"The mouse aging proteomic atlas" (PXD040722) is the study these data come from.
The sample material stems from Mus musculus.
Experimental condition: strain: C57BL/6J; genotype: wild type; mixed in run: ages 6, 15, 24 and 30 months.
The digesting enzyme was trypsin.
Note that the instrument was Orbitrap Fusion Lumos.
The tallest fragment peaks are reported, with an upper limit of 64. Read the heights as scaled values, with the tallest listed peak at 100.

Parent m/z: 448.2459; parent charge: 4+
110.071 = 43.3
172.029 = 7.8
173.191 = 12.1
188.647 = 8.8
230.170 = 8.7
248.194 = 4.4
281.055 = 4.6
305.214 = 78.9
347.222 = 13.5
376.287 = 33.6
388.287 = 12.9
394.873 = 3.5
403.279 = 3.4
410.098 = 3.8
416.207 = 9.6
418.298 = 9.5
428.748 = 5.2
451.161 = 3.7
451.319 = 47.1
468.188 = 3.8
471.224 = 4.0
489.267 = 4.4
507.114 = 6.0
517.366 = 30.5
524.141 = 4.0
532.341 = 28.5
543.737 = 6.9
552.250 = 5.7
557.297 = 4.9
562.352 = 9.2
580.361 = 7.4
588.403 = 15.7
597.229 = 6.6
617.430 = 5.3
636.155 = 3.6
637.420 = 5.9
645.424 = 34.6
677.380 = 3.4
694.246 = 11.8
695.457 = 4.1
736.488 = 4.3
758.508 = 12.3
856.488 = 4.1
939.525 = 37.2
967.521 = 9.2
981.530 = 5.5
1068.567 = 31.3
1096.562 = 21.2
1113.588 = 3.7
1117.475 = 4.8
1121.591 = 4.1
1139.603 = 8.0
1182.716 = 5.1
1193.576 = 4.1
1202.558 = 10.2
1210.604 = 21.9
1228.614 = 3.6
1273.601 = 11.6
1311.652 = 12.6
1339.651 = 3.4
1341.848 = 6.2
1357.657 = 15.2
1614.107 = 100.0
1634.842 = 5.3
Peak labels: whole tag = 305.214 | a1 = 376.287 | internal-NQE(+37.95) = 410.098 | y1 = 451.319 | b2 = 517.366 | internal-NQE(+37.95)N = 524.141 | y6-NH3++ = 543.737 | y6++ = 552.250 | y2-H2O = 562.352 | y2 = 580.361 | b3 = 588.403 | y3-NH3 = 677.380 | a7 = 1068.567 | b7 = 1096.562 | b8-NH3 = 1193.576 | y7 = 1202.558 | b8 = 1210.604 | y8 = 1273.601 | a9 = 1311.652 | b9 = 1339.651
Best match: (+304.21)-VLAVNQENEK(+304.21), carrying a calcium ion in place of two protons (+37.947 Da) at an undetermined site
Match confidence: 90%
Competing matches: nothing close
Protein match: Alpha-actinin-3 (Actn3, O88990)
Position in protein: 278-287
Precursor neutral mass: 1788.954 Da